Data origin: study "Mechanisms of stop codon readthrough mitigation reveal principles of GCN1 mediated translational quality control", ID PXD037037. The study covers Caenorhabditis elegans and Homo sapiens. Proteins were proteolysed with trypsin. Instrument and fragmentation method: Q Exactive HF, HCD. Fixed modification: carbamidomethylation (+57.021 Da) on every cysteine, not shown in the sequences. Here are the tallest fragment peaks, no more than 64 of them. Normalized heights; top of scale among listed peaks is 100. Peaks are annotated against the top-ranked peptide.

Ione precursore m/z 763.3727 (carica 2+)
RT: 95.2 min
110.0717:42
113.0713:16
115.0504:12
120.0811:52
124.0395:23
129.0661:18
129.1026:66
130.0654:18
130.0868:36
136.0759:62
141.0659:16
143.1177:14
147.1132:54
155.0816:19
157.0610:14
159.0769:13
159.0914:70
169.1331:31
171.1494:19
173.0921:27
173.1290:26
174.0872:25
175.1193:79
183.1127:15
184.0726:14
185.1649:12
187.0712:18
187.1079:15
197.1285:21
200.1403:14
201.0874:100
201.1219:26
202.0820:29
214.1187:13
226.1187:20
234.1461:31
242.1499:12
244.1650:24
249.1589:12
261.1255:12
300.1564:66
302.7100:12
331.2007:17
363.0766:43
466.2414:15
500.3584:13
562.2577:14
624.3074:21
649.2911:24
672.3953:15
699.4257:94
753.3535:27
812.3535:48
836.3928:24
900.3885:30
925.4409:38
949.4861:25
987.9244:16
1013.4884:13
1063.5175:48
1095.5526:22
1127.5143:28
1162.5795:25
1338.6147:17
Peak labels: b2 at 201.0874, y1 at 175.1193, b3 at 300.1564, imm. F at 120.0811, y10-CH4SO at 1063.5175, y8 at 900.3885, y10 at 1127.5143, a2 at 173.0921, y7 at 753.3535, y11-CH4SO at 1162.5795, y8-CH4SO at 836.3928, y6 at 624.3074, y4 at 466.2414
Possible peptides: {"AEVVNLM(+15.99)ESAGFSR": "99%"}
Modifications: oxidation on M7
Backbone bonds with an ion: 8 of 13
Organism: Caenorhabditis elegans
Observed mass: 1524.731 Da
Stretches of unproven order: A1-E2, N5-L6, S9-A10, G11-S13